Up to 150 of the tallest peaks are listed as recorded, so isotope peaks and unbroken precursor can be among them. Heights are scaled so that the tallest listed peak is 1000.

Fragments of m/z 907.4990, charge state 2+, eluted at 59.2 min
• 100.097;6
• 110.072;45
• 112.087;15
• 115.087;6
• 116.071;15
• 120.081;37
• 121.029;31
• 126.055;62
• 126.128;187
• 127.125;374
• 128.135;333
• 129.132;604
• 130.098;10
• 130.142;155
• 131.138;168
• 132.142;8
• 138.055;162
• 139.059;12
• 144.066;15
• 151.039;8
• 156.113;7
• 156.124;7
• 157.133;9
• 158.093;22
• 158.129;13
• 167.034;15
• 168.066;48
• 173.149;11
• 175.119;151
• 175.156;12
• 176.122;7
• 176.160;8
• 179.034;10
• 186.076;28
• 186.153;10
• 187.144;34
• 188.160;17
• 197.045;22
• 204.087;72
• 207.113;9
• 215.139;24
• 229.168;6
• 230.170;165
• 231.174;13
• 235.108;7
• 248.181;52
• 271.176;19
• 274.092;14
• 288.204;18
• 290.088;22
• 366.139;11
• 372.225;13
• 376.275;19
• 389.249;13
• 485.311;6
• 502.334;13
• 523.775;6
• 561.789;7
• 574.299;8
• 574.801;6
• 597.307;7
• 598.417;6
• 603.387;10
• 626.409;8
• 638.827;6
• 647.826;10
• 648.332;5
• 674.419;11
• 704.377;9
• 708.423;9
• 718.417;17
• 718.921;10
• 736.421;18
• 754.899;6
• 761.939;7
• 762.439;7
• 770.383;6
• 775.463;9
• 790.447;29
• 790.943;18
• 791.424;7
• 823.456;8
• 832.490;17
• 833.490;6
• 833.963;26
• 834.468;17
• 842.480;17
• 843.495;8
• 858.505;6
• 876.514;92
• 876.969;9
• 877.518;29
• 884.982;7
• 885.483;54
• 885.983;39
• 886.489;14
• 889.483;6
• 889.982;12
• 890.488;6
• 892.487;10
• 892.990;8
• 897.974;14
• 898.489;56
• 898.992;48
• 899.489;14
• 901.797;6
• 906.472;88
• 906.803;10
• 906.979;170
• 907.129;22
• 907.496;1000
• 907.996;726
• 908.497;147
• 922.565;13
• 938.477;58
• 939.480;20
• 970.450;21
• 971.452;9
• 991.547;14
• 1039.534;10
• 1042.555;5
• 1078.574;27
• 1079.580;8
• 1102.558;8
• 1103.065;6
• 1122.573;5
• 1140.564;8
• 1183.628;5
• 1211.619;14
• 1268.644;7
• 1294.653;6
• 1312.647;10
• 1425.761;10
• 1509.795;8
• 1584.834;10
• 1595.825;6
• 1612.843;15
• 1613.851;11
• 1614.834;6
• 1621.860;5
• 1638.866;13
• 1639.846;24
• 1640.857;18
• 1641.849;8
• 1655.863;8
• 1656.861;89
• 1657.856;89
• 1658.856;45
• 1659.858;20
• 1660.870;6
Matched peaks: 175.119 = y1 +R | 288.204 = y2 +I | 389.249 = y3 +T | 502.334 = y4 +L | 603.387 = y5 +T | 674.419 = y6 +A | 775.463 = y7 +T | 876.514 = y8 +T | 991.547 = y9 +D | 1078.574 = y10 +S | 718.417 = y11++ +K[TMT6plex] | 761.939 = y12++ +S | 790.447 = y13++ +G | 833.963 = y14++ +S | 235.108 = b2 +FS | 736.421 = b5 +GSK[TMT6plex] | 823.456 = b6 +S | 938.477 = b7 +D | 1039.534 = b8 +T | 1140.564 = b9 +T | 1211.619 = b10 +A | 1312.647 = b11 +T | 1425.761 = b12 +L | 1639.846 = b14 +TI | 158.093 = y1-NH3 | 271.176 = y2-NH3 | 372.225 = y3-NH3 | 485.311 = y4-NH3 | 858.505 = y8-H2O | 1122.573 = b9-H2O | 561.789 = b9-H2O++ | 597.307 = b10-H2O++ | 1294.653 = b11-H2O | 647.826 = b11-H2O++ | 704.377 = b12-H2O++ | 754.899 = b13-H2O++ | 1621.860 = b14-H2O | 207.113 = a2 | 708.423 = a5 | 898.489 = parent-H2O++ | 907.496 = parent++ | 112.087 = immonium R-NH3 | 120.081 = immonium F | 230.170 = tag ion | 126.128 = tag reporter | 127.125 = tag reporter | 128.135 = tag reporter | 129.132 = tag reporter | 130.142 = tag reporter | 131.138 = tag reporter | 132.142 = tag reporter M+1 | 176.122 = y1 M+1 | 231.174 = tag ion M+1 | 648.332 = b11-H2O++ M+1 | 718.921 = y11++ M+1 | 762.439 = y12++ M+1 | 790.943 = y13++ M+1 | 834.468 = y14++ M+1 | 877.518 = y8 M+1 | 898.992 = parent-H2O++ M+1 | 899.489 = parent-H2O++ M+2 | 907.996 = parent++ M+1 | 908.497 = parent++ M+2 | 939.480 = b7 M+1 | 1079.580 = y10 M+1 | 1640.857 = b14 M+1 | 1641.849 = b14 M+2
Leading candidate: FSGSK[TMT6plex]SDTTATLTIR - high
Formula: C75[13C]4H133N20[15N]O27
Share of listed intensity explained: 73%
Backbone bonds with an ion: 14 of 14
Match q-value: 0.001
Source protein: Ig-like domain-containing protein (A0ABI0P7L9)
Position in protein: 61-75
Organism: Bos taurus
Precursor neutral mass: 1812.983 Da
Order not shown by the fragments: none

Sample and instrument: This one is from Bos taurus. Recorded for this sample: material: serum. The digesting enzyme was trypsin. Acquisition was done on Q Exactive.